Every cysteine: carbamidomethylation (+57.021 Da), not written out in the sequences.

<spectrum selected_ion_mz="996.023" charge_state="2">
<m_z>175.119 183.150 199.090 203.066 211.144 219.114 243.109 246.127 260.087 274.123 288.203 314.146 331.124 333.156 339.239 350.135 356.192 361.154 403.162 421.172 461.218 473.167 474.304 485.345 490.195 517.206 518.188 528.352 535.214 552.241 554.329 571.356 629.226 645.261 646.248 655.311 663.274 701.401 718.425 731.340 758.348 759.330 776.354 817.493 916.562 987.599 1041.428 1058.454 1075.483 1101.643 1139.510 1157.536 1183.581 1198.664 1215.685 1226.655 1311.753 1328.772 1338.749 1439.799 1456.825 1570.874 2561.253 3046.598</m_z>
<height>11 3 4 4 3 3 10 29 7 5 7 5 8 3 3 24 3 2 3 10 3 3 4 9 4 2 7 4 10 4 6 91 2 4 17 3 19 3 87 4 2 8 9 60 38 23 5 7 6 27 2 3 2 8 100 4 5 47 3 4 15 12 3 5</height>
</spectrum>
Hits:
#1 SDFANQINNAVVFPSVLR, almost certain
Modified residues: none | Monoisotopic mass: 1990.0272 Da | Matched intensity: 85%
Identified fragments: 175.119: y1; 288.203: y2; 474.304: y4; 571.356: y5; 718.425: y6; 817.493: y7; 916.562: y8; 987.599: y9; 1101.643: y10; 1215.685: y11; 1328.772: y12; 1456.825: y13; 1570.874: y14; 203.066: b2; 350.135: b3; 421.172: b4; 535.214: b5; 663.274: b6; 776.354: b7; 1075.483: b10; 554.329: y5-NH3; 701.401: y6-NH3; 1198.664: y11-NH3; 1311.753: y12-NH3; 1439.799: y13-NH3; 403.162: b4-H2O; 517.206: b5-H2O; 518.188: b5-NH3; 645.261: b6-H2O; 646.248: b6-NH3; 758.348: b7-H2O; 759.330: b7-NH3; 1058.454: b10-NH3; 219.114: internal-FA; 243.109: internal-NQ; 314.146: internal-ANQ; 333.156: internal-FAN; 356.192: internal-NQI; 461.218: internal-FANQ

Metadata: Taxon: Nitrososphaera viennensis EN76. Sample details: strain: EN76; material: cells; treatment: copper limitation (TETA chelator); time: 13 days; extract: TRIzol protein extract. enzyme=trypsin. The spectra were recorded on Q Exactive Plus. Charge deconvolution was applied to those fragments whose charge was readable.